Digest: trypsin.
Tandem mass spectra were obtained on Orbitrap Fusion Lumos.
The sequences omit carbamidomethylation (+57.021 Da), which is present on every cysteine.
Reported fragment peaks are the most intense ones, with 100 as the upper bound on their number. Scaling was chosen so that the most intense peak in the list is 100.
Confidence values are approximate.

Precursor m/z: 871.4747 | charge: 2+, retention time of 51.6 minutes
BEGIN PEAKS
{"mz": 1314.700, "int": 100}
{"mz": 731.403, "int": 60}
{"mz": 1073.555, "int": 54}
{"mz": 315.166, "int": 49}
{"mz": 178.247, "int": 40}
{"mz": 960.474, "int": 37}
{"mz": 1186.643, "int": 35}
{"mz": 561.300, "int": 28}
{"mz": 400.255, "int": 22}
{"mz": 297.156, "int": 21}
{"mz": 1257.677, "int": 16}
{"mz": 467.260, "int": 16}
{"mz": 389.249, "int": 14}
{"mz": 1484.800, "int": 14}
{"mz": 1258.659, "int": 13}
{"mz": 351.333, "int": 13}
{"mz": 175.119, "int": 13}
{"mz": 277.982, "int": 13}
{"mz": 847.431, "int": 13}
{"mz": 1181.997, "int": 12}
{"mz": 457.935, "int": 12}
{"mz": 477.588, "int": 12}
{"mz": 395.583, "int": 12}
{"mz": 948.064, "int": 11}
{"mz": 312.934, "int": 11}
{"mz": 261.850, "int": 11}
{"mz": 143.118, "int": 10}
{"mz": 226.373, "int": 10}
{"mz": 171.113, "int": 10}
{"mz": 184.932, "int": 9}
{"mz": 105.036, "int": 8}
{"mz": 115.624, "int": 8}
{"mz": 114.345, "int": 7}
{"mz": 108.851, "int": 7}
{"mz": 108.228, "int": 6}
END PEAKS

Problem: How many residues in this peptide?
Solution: Length: 18 residues.

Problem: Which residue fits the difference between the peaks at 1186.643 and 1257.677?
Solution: With a residue mass of 71.037, alanine (A) matches the gap of 71.034.

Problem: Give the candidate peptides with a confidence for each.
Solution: SAVGIGALLNDGIGDTIR
Estimated confidence: firm

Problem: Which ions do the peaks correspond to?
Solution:
143.118 internal AV-CO
171.113 internal AV
175.119 y1
297.156 b4-H2O
315.166 b4
389.249 y3
467.260 b6-H2O
561.300 y5
731.403 y7
960.474 y9
1073.555 y10
1186.643 y11
1257.677 y12
1314.700 y13
1484.800 y15

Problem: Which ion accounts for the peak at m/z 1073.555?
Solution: The ion y10 gives the peak at m/z 1073.555; it corresponds to the last 10 residues (LNDGIGDTIR), charge 1+.